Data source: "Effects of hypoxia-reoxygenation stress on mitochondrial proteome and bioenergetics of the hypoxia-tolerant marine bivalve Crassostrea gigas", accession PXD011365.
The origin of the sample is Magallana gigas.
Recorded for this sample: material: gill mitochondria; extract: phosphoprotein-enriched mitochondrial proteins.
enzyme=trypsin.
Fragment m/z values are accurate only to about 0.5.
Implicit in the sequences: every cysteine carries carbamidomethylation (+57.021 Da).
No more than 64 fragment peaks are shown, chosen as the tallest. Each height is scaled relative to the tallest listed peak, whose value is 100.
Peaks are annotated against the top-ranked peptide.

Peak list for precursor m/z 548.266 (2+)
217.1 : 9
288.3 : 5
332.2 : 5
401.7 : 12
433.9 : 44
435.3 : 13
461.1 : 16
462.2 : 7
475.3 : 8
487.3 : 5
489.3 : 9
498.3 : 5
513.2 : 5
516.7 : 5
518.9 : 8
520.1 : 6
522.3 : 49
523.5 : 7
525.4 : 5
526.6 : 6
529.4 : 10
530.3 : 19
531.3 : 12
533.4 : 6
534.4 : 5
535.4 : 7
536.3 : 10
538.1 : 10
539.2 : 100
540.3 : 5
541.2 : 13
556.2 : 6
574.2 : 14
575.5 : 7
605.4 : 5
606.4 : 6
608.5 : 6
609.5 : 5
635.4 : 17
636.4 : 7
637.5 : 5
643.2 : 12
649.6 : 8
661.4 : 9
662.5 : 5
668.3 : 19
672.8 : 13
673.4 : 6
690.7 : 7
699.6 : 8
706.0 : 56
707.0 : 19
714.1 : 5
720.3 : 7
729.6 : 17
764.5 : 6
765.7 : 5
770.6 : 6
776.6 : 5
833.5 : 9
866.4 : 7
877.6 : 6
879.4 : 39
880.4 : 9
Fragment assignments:
mz,ion
539.2,parent-H2O²⁺
522.3,y4
879.4,y7
635.4,y5
461.1,b4
574.2,b5
435.3,y3
643.2,b6-H2O
661.4,b6
217.1,b2
880.4,y7 M+1
523.5,y4 M+1
462.2,b4 M+1
636.4,y5 M+1
764.5,y6
556.2,b5-H2O
288.3,y2
332.2,b3
Suggested sequence: SEDEISFLR
Probability: 90%
Other possibilities: none close
Modified residues: none
Formula: C47H74N12O18
Theoretical neutral mass: 1094.5244 Da
Bonds covered: 6 of 8
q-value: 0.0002